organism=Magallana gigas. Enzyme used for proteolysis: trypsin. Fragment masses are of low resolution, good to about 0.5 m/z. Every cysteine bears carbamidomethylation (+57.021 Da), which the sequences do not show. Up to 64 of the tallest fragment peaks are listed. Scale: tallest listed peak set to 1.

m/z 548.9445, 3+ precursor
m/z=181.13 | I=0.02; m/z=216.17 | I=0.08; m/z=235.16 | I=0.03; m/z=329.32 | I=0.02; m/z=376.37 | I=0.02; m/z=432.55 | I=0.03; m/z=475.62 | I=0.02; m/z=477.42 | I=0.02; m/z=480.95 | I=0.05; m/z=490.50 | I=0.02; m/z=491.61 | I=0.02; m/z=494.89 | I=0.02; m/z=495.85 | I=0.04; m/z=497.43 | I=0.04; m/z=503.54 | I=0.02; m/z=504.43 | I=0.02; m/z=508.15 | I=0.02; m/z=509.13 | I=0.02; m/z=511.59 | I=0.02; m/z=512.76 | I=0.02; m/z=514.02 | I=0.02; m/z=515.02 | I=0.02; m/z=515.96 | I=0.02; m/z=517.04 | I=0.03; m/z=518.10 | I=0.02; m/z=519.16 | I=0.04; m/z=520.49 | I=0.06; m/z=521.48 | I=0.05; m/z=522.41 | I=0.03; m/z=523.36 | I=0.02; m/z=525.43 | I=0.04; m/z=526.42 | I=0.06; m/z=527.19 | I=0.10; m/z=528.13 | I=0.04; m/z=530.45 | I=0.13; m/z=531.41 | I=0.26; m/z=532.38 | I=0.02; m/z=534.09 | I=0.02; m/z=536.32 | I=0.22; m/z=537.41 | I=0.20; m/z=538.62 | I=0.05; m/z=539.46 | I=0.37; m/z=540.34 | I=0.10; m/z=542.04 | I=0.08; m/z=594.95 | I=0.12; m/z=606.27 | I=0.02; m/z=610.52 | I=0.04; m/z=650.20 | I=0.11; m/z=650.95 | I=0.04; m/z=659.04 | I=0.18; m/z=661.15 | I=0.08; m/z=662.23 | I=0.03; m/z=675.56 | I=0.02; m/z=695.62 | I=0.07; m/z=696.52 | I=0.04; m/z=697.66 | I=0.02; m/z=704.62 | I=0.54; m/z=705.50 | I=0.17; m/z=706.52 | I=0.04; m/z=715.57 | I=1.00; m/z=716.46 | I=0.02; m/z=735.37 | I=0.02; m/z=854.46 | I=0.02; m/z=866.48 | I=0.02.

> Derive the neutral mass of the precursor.
1643.812 Da, i.e. (m/z − 1.00728) × 3.

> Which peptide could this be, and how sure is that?
SQLQNNPSDDKLASK, probability 99%

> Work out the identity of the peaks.
y6 = 661.15, y9(2+) = 480.95, y11(2+) = 594.95, y12(2+) = 659.04, y13(2+) = 715.57, b3 = 329.32, y12-H2O(2+) or y12-NH3(2+) = 650.20, y6 M+1 = 662.23

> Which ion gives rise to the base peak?
The peak at m/z 715.57 comes from y13(2+), that is, the last 13 residues (LQNNPSDDKLASK), charge 2+.

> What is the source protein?
Rho guanine nucleotide exchange factor 12 (A0A8W8LA03), residues 260 to 274; number of other genes with the same peptide: 3.

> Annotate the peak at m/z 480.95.
The signal at m/z 480.95 is annotated y9(2+): the last 9 residues (PSDDKLASK), charge 2+.